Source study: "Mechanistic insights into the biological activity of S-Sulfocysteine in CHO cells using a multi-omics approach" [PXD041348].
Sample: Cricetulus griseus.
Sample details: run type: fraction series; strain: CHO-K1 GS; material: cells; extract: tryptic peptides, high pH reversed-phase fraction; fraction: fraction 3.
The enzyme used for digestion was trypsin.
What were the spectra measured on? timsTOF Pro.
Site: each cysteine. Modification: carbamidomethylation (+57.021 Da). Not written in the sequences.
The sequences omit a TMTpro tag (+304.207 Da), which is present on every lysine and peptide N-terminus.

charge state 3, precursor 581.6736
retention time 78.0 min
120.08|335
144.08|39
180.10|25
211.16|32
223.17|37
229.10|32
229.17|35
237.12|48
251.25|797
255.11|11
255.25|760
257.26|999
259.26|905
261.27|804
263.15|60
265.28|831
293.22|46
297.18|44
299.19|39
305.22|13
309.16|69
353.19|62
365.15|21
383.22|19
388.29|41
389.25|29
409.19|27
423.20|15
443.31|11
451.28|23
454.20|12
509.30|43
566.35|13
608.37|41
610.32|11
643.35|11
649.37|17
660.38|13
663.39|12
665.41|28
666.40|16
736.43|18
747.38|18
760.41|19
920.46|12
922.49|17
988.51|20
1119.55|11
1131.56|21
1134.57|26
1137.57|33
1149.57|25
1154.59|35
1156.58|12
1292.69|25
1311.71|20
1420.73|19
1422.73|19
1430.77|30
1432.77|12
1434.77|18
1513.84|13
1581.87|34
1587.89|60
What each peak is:
m/z 566.35: y2 +DK
m/z 665.41: y3 +V
m/z 509.30: b2 +FG
m/z 608.37: b3 +V
m/z 736.43: b4 +Q
m/z 922.49: b6 +AD
m/z 1292.69: b9 +RVD
m/z 120.08: imm. F
m/z 305.22: tag ion
Best hit: FGVQADRVDK (confidence 90%)
PTMs: only the fixed ones
Molecular formula: C65[13C]14H129N17[15N]4O22
Monoisotopic mass: 1741.9972 Da
Intensity explained: 8%
Bond coverage: 7 of 9
From protein: Src substrate cortactin (Cttn, G3HQ69)
Observed mass: 1741.999 Da
Stretches of unproven order: F1-G2, A5-D6